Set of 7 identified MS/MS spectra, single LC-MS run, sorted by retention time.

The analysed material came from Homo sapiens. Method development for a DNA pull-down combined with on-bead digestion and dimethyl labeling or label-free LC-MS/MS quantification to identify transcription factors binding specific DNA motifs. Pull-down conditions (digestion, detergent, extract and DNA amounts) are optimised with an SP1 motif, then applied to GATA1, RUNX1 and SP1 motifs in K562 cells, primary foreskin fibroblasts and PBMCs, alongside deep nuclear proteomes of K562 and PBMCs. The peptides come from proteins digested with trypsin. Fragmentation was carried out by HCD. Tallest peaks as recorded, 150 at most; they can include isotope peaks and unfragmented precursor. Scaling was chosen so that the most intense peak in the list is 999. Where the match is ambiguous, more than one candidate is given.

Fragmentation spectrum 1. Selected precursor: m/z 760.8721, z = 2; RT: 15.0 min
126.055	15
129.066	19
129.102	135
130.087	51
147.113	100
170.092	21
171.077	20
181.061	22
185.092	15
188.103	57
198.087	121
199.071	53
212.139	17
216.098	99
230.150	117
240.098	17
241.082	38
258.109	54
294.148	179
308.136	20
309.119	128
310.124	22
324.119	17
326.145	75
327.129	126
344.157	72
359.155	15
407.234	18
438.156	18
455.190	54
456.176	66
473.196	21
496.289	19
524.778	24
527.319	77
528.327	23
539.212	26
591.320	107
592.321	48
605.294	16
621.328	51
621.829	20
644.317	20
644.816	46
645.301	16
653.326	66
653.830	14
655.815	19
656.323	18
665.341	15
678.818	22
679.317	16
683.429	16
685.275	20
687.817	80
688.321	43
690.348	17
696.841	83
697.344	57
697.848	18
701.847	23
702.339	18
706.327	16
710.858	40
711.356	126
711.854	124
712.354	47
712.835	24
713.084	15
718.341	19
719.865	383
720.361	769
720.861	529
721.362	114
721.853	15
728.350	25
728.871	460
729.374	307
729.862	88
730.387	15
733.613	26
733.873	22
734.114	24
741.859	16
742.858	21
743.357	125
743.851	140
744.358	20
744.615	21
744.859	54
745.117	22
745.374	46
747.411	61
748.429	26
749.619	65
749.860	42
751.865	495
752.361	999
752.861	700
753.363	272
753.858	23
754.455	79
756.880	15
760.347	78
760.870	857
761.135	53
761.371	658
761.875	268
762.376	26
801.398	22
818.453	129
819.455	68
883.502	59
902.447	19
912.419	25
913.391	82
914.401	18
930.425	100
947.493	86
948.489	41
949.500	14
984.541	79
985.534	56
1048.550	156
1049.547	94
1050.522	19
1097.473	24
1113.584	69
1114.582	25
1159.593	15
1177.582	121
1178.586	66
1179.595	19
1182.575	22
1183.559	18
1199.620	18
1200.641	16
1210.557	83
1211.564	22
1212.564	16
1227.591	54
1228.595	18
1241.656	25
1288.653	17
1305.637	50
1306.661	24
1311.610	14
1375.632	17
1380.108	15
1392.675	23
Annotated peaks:
- 129.10: y1-H2O
- 130.09: y1-NH3
- 147.11: y1
- 185.09: PS internal
- 188.10: a2
- 198.09: b2-H2O
- 199.07: b2-NH3
- 216.10: b2
- 230.15: y2-CH4SO
- 240.10: QE-H2O internal
- 258.11: QE internal
- 294.15: y2
- 326.15: b3-H2O
- 327.13: b3-NH3
- 344.16: b3
- 359.16: QET internal
- 407.23: y3
- 455.19: b4-H2O
- 456.18: b4-NH3
- 473.20: b4
- 524.78: y9++
- 527.32: y5-CH4SO
- 528.33: y5-CH4SO isotope
- 591.32: y5
- 592.32: y5 isotope
- 605.29: b11-H2O++
- 621.33: y11-CH4SO++
- 621.83: y11-CH4SO++ isotope
- 644.32: y11-H2O++
- 644.82: y11-NH3++
- 653.33: y11++
- 653.83: y11++ isotope
- 678.82: b12-H2O++
- 679.32: b12-H2O++ isotope
- 685.28: b6-H2O
- 687.82: b12++
- 688.32: b12++ isotope
- 696.84: y12++
- 697.34: y12++ isotope
- 697.85: y12++ 2nd isotope
- 728.87: prec-CH4SO++
- 729.37: prec-CH4SO++ isotope
- 730.39: y6-NH3
- 747.41: y6
- 751.87: prec-H2O++
- 752.36: prec-NH3++
- 752.86: prec-NH3++ isotope
- 753.36: prec-NH3++ 2nd isotope
- 753.86: prec-NH3++ 3rd isotope
- 754.46: y7-CH4SO
- 760.87: prec++
- 761.37: prec++ isotope
- 761.88: prec++ 2nd isotope
- 762.38: prec++ 3rd isotope
- 818.45: y7
- 819.46: y7 isotope
- 883.50: y8-CH4SO
- 912.42: b8-H2O
- 913.39: b8-NH3
- 914.40: b8-NH3 isotope
- 930.43: b8
- 947.49: y8
- 948.49: y8 isotope
- 949.50: y8 2nd isotope
- 984.54: y9-CH4SO
- 1048.55: y9
- 1049.55: y9 isotope
- 1097.47: b10-NH3
- 1113.58: y10-CH4SO
- 1114.58: y10-CH4SO isotope
- 1159.59: y10-H2O
- 1177.58: y10
- 1178.59: y10 isotope
- 1179.60: y10 2nd isotope
- 1210.56: b11-NH3
- 1211.56: b11-NH3 isotope
- 1212.56: b11-NH3 2nd isotope
- 1227.59: b11
- 1228.60: b11 isotope
- 1305.64: y11
- 1375.63: y12-NH3
- 1392.68: y12
Peptide: QSQETEARPSIM(+15.99)K
Confidence: 99%
Modifications: oxidation on M12
Mass error: -0.3 ppm
From protein: Zinc finger protein 638 (ZNF638, Q14966)
Order not shown by the fragments: P9-S10

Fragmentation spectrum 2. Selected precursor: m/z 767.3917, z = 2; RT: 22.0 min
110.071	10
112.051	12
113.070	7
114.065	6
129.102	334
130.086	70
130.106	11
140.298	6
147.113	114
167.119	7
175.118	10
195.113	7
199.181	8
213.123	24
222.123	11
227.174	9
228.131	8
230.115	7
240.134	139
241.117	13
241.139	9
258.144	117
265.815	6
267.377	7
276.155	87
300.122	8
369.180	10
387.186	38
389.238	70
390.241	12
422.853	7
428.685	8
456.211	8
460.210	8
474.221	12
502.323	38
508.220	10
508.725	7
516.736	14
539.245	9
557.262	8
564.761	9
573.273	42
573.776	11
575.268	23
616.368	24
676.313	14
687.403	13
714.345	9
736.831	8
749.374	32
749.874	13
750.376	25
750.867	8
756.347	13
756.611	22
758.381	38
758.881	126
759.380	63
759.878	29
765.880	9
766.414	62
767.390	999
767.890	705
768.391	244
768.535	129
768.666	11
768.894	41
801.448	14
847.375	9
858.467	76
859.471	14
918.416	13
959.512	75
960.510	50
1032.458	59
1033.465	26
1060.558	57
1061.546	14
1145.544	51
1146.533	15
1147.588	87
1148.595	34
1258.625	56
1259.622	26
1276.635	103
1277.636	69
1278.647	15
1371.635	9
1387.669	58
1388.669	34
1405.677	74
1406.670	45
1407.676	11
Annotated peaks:
- 129.10: y1-H2O
- 130.09: y1-NH3
- 130.11: y1-H2O isotope
- 147.11: y1
- 199.18: LL-CO internal
- 227.17: LL internal
- 240.13: b2-H2O
- 241.12: b2-NH3
- 241.14: b2-H2O isotope
- 258.14: b2
- 276.16: y2
- 369.18: b3-H2O
- 387.19: b3
- 389.24: y3
- 390.24: y3 isotope
- 456.21: b4-H2O
- 474.22: b4
- 502.32: y4
- 508.22: b10-NH3++
- 508.73: b10-NH3++ isotope
- 516.74: b10++
- 557.26: b5-H2O
- 564.76: b11-NH3++
- 573.27: b11++
- 573.78: b11++ isotope
- 575.27: b5
- 616.37: y5
- 676.31: b6
- 687.40: y6
- 758.38: prec-H2O++
- 758.88: prec-NH3++
- 759.38: prec-NH3++ isotope
- 759.88: prec-NH3++ 2nd isotope
- 767.39: prec++
- 767.89: prec++ isotope
- 768.39: prec++ 2nd isotope
- 768.89: prec++ 3rd isotope
- 801.45: y7
- 847.38: b8
- 858.47: y8
- 859.47: y8 isotope
- 918.42: b9
- 959.51: y9
- 960.51: y9 isotope
- 1032.46: b10
- 1033.47: b10 isotope
- 1060.56: y10
- 1145.54: b11
- 1147.59: y11
- 1148.60: y11 isotope
- 1258.63: b12
- 1259.62: b12 isotope
- 1276.64: y12
- 1277.64: y12 isotope
- 1278.65: y12 2nd isotope
- 1387.67: b13
- 1388.67: b13 isotope
- 1405.68: y13
- 1406.67: y13 isotope
- 1407.68: y13 2nd isotope
Peptide: KEESTTGNANLLEK
Confidence: 99%
Modifications: none
Mass error: +0.4 ppm
From protein: Nucleolar protein 8 (NOL8, Q76FK4)
Order not shown by the fragments: none

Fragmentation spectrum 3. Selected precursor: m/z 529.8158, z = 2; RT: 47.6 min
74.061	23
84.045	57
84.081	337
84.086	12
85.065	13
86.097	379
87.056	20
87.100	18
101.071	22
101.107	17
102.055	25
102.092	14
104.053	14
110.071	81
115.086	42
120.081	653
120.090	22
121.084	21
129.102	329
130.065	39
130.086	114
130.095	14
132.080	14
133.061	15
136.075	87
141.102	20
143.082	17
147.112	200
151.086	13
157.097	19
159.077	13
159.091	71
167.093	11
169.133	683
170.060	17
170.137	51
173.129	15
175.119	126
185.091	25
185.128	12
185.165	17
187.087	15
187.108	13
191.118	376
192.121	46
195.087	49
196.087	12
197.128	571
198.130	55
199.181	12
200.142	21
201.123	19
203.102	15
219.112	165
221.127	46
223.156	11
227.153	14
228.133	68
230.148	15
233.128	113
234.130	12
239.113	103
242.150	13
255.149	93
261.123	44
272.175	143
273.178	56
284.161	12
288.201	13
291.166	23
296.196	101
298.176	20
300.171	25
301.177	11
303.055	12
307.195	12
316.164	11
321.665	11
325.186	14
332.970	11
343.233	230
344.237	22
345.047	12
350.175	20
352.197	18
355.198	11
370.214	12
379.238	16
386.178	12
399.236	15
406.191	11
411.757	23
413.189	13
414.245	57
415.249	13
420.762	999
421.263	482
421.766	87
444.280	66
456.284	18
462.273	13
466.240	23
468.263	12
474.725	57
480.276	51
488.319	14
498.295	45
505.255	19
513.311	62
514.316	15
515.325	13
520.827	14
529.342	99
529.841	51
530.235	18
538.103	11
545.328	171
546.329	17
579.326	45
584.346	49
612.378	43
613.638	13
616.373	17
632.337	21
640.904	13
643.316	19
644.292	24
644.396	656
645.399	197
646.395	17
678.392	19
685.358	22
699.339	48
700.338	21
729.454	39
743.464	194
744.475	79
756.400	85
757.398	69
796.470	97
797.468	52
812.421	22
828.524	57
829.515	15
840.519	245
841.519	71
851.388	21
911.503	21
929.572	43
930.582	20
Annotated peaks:
- 74.06: imm. T
- 84.08: imm. K-NH3
- 101.11: imm. K
- 120.08: imm. F
- 121.08: imm. F isotope
- 129.10: y1-H2O
- 130.09: y1-NH3
- 147.11: y1
- 169.13: PV-CO internal
- 170.14: PV-CO internal isotope
- 173.13: VT-CO internal
- 185.09: TT-H2O internal
- 191.12: a2
- 192.12: a2 isotope
- 197.13: PV internal
- 198.13: PV internal isotope
- 201.12: VT internal
- 203.10: TT internal
- 219.11: b2
- 296.20: PVV internal
- 298.18: TPV internal
- 316.16: b3
- 343.23: y3
- 344.24: y3 isotope
- 411.76: y8-H2O++
- 420.76: y8++
- 421.26: y8++ isotope
- 421.77: y8++ 2nd isotope
- 444.28: y4
- 456.28: y9++
- 545.33: y5
- 546.33: y5 isotope
- 644.40: y6
- 645.40: y6 isotope
- 743.46: y7
- 840.52: y8
- 841.52: y8 isotope
Peptide: FAPVVTTPVK
Confidence: 99%
Modifications: none
Mass error: -0.1 ppm
From protein: Histone-lysine N-methyltransferase 2B (KMT2B, Q9UMN6)
Order not shown by the fragments: P8-V9

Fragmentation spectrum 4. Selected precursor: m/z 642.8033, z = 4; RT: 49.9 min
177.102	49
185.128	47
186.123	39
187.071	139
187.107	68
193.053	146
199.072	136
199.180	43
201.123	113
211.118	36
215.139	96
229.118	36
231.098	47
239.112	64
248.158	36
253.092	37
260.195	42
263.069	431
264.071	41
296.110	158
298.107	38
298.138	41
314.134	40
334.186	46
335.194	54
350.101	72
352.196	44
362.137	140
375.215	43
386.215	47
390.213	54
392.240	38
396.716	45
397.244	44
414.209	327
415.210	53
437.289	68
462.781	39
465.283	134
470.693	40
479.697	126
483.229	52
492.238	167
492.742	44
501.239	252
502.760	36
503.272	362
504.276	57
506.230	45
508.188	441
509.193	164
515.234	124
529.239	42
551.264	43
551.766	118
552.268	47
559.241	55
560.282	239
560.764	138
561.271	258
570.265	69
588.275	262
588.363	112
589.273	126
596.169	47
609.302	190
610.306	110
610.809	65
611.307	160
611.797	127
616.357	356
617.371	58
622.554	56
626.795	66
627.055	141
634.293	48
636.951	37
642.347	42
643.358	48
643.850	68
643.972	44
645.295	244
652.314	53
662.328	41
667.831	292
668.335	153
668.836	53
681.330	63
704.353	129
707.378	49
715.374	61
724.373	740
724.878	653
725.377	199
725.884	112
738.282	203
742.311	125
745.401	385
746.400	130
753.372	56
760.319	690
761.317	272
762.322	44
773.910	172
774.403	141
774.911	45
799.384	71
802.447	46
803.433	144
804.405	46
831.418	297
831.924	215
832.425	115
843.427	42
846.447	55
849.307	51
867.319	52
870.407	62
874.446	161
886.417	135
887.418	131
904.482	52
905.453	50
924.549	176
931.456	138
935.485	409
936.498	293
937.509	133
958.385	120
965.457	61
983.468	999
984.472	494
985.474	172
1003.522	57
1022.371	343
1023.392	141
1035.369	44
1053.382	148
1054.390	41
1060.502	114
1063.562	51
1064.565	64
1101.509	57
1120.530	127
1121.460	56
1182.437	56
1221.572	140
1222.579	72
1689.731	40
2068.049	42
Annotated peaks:
- 211.12: TH-CO internal
- 215.14: LT internal
- 239.11: TH internal
- 248.16: y2
- 263.07: DM(+15.99) internal
- 264.07: DM(+15.99) internal isotope
- 334.19: LTH-H2O internal
- 335.19: y3
- 352.20: LTH internal
- 362.14: M(+15.99)DV internal
- 386.22: a4
- 414.21: b4
- 415.21: b4 isotope
- 465.28: LLTH internal
- 483.23: b5-H2O
- 492.24: y9++
- 492.74: y9++ isotope
- 501.24: b5
- 529.24: b15+++
- 551.26: y5
- 551.77: y10-H2O++
- 552.27: y10-H2O++ isotope
- 560.28: a6
- 560.76: y10++
- 570.27: b6-H2O
- 588.28: b6
- 634.29: y6-H2O
- 645.30: b7
- 652.31: y6
- 667.83: y12++
- 668.34: y12++ isotope
- 668.84: y12++ 2nd isotope
- 715.37: y13-H2O++
- 724.37: y13++
- 724.88: y13++ isotope
- 725.38: y13++ 2nd isotope
- 725.88: y13++ 3rd isotope
- 742.31: b8-H2O
- 760.32: b8
- 761.32: b8 isotope
- 762.32: b8 2nd isotope
- 773.91: y14++
- 799.38: y7
- 831.42: y15++
- 831.92: y15++ isotope
- 832.43: y15++ 2nd isotope
- 886.42: y8
- 887.42: y8 isotope
- 958.39: b10-CH4SO
- 965.46: y9-H2O
- 983.47: y9
- 984.47: y9 isotope
- 985.47: y9 2nd isotope
- 1022.37: b10
- 1120.53: y10
- 1121.46: b11
- 1221.57: y11
- 1222.58: y11 isotope
Peptide: RGAESSGDM(+15.99)DVLLTHPSFTSESTK
Confidence: 99%
Modifications: oxidation on M9
Mass error: +1.2 ppm
From protein: DNA polymerase beta (POLB, P06746)
Order not shown by the fragments: R1-E4, S20-E21, T23-K24

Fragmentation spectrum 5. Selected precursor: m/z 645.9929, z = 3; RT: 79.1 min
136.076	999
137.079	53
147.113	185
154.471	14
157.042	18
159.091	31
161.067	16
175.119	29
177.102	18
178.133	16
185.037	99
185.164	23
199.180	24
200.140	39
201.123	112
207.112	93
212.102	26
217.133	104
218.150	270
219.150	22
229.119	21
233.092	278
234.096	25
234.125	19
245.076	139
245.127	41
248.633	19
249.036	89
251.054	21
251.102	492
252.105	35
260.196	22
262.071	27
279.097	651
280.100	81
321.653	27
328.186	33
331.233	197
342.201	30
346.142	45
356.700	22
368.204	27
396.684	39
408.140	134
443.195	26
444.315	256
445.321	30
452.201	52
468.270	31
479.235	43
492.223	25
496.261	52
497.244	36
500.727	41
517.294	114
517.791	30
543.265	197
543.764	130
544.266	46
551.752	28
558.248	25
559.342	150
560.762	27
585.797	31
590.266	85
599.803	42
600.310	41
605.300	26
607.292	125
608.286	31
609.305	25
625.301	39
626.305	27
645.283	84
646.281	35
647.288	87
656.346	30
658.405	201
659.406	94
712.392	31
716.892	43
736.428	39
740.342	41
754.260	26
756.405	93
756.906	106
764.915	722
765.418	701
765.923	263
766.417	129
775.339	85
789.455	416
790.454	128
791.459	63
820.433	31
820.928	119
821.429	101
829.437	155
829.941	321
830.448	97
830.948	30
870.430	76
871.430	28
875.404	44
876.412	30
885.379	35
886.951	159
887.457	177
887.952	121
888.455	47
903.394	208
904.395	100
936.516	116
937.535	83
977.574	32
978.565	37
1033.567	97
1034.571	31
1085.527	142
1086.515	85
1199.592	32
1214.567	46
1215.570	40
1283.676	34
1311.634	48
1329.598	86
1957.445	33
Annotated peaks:
- 136.08: imm. Y
- 137.08: imm. Y isotope
- 147.11: y1
- 200.14: y2-H2O
- 201.12: y2-NH3
- 212.10: PN internal
- 217.13: PF-CO internal
- 218.15: y2
- 229.12: DI internal
- 245.08: DE internal
- 245.13: PF internal
- 251.10: a2
- 252.11: a2 isotope
- 279.10: b2
- 280.10: b2 isotope
- 328.19: VDI internal
- 331.23: y3
- 342.20: DIL internal
- 346.14: MVD internal
- 368.20: PNR internal
- 408.14: b3
- 443.20: b7-H2O++
- 444.32: y4
- 445.32: y4 isotope
- 452.20: b7++
- 496.26: PNRQ internal
- 497.24: EPNR internal
- 500.73: b8++
- 517.29: y9++
- 517.79: y9++ isotope
- 559.34: y5
- 590.27: PFMVD internal
- 658.41: y6
- 659.41: y6 isotope
- 756.41: y13-NH3++
- 756.91: y13-NH3++ isotope
- 764.92: y13++
- 765.42: y13++ isotope
- 765.92: y13++ 2nd isotope
- 775.34: b6
- 789.46: y7
- 790.45: y7 isotope
- 791.46: y7 2nd isotope
- 820.43: y14-H2O++
- 820.93: y14-NH3++
- 821.43: y14-NH3++ isotope
- 829.44: y14++
- 875.40: a7
- 876.41: a7 isotope
- 885.38: b7-H2O
- 886.95: y15++
- 887.46: y15++ isotope
- 887.95: y15++ 2nd isotope
- 888.46: y15++ 3rd isotope
- 903.39: b7
- 904.40: b7 isotope
- 936.52: y8
- 1033.57: y9
- 1034.57: y9 isotope
Peptide: YDEPNRQPFMVDILAK
Confidence: 99%
Modifications: none
Mass error: +0.4 ppm
From protein: Kelch-like protein 7 (KLHL7, Q8IXQ5)
Order not shown by the fragments: P4-R6

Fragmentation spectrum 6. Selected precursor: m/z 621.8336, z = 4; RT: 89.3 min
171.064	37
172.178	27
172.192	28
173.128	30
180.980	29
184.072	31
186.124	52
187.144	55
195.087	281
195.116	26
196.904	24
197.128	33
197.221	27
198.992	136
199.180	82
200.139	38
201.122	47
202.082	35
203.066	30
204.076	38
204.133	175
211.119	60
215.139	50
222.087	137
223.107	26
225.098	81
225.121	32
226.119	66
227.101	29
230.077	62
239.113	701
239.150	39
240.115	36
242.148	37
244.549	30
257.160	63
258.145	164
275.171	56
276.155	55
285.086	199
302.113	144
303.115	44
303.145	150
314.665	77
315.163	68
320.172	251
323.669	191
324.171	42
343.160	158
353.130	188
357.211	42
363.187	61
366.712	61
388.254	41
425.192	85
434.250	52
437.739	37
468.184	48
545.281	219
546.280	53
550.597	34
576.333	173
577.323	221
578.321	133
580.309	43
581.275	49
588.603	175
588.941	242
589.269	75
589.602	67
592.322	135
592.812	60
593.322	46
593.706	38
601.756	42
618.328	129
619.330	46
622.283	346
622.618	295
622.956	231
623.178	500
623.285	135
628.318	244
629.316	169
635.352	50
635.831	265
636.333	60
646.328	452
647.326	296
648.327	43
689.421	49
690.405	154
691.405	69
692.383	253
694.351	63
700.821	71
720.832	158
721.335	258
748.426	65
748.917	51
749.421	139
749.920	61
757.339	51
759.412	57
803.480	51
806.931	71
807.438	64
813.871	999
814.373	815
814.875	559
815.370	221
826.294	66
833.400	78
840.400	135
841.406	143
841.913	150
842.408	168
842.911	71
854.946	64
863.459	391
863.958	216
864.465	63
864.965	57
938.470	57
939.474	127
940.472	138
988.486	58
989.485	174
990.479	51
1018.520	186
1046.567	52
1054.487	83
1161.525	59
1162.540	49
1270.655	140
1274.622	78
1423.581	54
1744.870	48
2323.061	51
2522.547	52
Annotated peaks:
- 257.16: y2-H2O
- 258.15: y2-NH3
- 275.17: y2
- 303.15: b2-NH3
- 314.67: b5-H2O++
- 320.17: b2
- 323.67: b5++
- 324.17: b5++ isotope
- 343.16: LND internal
- 388.25: y3
- 545.28: b4
- 546.28: b4 isotope
- 576.33: y5
- 592.32: y10++
- 628.32: b5-H2O
- 629.32: b5-H2O isotope
- 635.83: y11++
- 636.33: y11++ isotope
- 646.33: b5
- 647.33: b5 isotope
- 648.33: b5 2nd isotope
- 689.42: y6
- 692.38: y12++
- 748.92: y13++
- 759.41: b6
- 833.40: b14-NH3++
- 854.95: y15-NH3++
- 863.46: y15++
- 863.96: y15++ isotope
- 864.47: y15++ 2nd isotope
- 864.97: y15++ 3rd isotope
- 988.49: b8
- 989.49: b17-H2O++
- 1046.57: y9
- 1270.66: y11
Peptide: YRPQTLNDLISHQ(+0.98)DILSTIQK
Confidence: 90%
Could also be: YRPQTLNDLISHQDILSTIQ(+0.98)K - 5%
These differ only in where the modification sits.
Modifications: deamidation on Q13
Mass error: +1.3 ppm
From protein: Replication factor C subunit 5 (RFC5, P40937)
Order not shown by the fragments: Y1-R2, P3-Q4, N7-D8, Q13-I15, S17-T18, Q20-K21

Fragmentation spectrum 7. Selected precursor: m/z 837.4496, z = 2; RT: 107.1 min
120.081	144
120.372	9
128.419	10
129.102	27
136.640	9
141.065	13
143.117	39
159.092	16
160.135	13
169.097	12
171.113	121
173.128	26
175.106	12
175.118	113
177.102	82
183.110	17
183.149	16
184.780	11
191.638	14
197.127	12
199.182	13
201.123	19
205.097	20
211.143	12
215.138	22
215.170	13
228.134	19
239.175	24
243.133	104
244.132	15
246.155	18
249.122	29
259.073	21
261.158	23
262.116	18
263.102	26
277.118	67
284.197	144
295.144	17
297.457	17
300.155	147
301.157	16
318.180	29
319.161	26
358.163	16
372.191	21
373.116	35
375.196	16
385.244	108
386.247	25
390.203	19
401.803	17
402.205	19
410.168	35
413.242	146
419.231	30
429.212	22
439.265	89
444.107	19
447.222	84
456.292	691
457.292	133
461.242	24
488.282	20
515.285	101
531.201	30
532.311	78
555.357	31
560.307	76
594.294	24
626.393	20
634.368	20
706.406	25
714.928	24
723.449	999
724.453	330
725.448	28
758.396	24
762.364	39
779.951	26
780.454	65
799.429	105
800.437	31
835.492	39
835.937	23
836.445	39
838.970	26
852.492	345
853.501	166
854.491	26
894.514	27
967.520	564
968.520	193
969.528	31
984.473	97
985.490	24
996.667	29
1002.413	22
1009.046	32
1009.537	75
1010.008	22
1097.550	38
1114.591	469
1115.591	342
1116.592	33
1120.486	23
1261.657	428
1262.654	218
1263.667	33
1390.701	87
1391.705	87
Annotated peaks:
- 120.08: imm. F
- 143.12: a2
- 169.10: PA internal
- 171.11: b2
- 175.12: y1
- 183.15: PL-CO internal
- 197.13: VP internal
- 211.14: PL internal
- 215.14: LE-CO internal
- 243.13: LE internal
- 246.16: y2
- 249.12: EF-CO internal
- 263.10: FD internal
- 277.12: EF internal
- 284.20: b3
- 295.14: FF internal
- 300.16: GLE internal
- 301.16: GLE internal isotope
- 372.19: LEF-H2O internal
- 385.24: a4
- 386.25: a4 isotope
- 390.20: LEF internal
- 410.17: FFD internal
- 413.24: b4
- 439.27: y4-NH3
- 447.22: GLEF internal
- 456.29: y4
- 457.29: y4 isotope
- 532.31: a5
- 555.36: y5
- 560.31: b5
- 626.39: y6
- 723.45: y7
- 724.45: y7 isotope
- 852.49: y8
- 853.50: y8 isotope
- 967.52: y9
- 968.52: y9 isotope
- 969.53: y9 2nd isotope
- 1097.55: y10-NH3
- 1114.59: y10
- 1115.59: y10 isotope
- 1116.59: y10 2nd isotope
- 1261.66: y11
- 1262.65: y11 isotope
- 1263.67: y11 2nd isotope
- 1390.70: y12
- 1391.71: y12 isotope
Peptide: LGLEFFDQ(+0.98)PAVPLAR
Confidence: 99%
Modifications: deamidation on Q8
Mass error: +1.3 ppm
From protein: DNA-3-methyladenine glycosylase (MPG, P29372)
Order not shown by the fragments: L1-G2, P12-L13